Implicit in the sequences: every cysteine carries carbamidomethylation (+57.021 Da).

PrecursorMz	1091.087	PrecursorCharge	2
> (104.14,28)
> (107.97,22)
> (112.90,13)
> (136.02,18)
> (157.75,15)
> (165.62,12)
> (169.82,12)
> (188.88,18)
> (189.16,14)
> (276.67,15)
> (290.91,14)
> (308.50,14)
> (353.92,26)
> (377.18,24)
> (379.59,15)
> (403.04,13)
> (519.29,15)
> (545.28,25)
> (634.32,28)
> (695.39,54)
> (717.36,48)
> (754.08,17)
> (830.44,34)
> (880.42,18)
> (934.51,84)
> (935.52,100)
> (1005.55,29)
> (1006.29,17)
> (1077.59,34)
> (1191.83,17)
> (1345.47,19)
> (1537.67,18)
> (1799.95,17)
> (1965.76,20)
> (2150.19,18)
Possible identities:
#1 (pyro)-QPPASVATLASVAAPAAPPASAPR	0.60
Explained peaks: y7 at 695.39, y10 at 934.51, y11 at 1005.55, b4 at 377.18, b7 at 634.32, b6-H2O at 545.28, b8-H2O at 717.36, b9-H2O at 830.44

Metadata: The sample material stems from Mus musculus. Enzyme used for proteolysis: trypsin. Instrument: Q Exactive HF. The peak lists were processed by MaxQuant, which moves fragments of known charge to their 1+ m/z.